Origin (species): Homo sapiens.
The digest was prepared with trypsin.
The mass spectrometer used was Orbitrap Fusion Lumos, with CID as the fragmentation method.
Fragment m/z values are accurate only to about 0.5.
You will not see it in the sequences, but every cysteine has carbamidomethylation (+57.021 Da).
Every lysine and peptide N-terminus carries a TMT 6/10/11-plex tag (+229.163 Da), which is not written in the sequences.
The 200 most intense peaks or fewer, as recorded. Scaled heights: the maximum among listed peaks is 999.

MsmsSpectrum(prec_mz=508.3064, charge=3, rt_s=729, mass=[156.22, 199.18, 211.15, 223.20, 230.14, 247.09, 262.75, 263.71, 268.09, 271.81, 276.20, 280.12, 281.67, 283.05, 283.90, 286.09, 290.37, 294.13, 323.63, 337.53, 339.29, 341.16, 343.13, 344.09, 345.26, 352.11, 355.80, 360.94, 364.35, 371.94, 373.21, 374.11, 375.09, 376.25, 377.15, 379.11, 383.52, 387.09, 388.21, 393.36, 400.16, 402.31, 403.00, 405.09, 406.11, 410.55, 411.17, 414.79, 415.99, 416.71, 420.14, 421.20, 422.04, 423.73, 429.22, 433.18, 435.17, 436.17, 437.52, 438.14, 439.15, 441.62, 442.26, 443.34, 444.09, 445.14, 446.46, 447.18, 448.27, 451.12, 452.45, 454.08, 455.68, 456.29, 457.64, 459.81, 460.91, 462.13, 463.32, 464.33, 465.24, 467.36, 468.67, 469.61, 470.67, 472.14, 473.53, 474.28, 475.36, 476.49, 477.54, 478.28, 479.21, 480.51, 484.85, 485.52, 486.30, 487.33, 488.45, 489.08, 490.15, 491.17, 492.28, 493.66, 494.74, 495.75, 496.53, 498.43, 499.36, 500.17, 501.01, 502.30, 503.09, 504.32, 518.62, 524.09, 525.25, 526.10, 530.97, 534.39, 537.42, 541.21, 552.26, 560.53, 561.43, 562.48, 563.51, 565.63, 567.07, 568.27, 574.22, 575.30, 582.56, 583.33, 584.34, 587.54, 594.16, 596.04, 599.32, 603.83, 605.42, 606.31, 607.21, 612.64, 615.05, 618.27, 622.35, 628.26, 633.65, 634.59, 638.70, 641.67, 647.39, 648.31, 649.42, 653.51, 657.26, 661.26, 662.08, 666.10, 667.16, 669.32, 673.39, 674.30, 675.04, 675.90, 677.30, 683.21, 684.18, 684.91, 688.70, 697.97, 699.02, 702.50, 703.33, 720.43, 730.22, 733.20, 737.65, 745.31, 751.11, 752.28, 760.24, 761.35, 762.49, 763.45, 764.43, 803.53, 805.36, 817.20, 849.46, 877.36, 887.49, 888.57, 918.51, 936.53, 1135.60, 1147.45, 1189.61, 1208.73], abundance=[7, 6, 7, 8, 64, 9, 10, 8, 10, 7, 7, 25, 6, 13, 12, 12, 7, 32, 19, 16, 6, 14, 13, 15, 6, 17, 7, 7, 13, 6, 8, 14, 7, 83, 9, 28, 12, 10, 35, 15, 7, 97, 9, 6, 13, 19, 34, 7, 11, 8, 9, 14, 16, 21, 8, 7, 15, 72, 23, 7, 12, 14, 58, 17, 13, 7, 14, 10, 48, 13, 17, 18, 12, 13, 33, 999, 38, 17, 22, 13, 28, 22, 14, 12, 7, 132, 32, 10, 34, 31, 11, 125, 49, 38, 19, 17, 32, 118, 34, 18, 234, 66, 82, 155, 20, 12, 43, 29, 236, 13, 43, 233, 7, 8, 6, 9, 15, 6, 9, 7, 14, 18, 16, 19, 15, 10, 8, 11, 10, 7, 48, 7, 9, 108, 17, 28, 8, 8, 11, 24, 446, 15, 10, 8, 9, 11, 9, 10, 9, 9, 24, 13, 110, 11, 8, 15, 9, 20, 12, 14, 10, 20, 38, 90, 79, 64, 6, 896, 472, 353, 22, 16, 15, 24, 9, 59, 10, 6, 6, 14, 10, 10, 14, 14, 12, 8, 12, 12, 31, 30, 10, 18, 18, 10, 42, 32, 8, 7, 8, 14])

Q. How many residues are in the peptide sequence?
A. 7 residues long.

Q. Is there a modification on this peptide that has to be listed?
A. Negative.

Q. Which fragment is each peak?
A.
- 376.25: y1
- 605.42: y3
- 720.43: y4
- 936.53: y6
- 674.30: b2
- 402.31: b3²⁺
- 918.51: b4
- 459.81: b4²⁺
- 486.30: y2-H2O
- 487.33: y2-NH3
- 502.30: p-H2O³⁺
- 377.15: y1 isotope
- 488.45: y2-NH3 isotope
- 606.31: y3 isotope

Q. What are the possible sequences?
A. KSEDTQK
Confidence: very likely, 90%

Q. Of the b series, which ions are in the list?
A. b2, b3 and b4.

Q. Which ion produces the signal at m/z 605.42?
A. The identity of the m/z 605.42 peak is y3: the last 3 residues (TQK), charge 1+.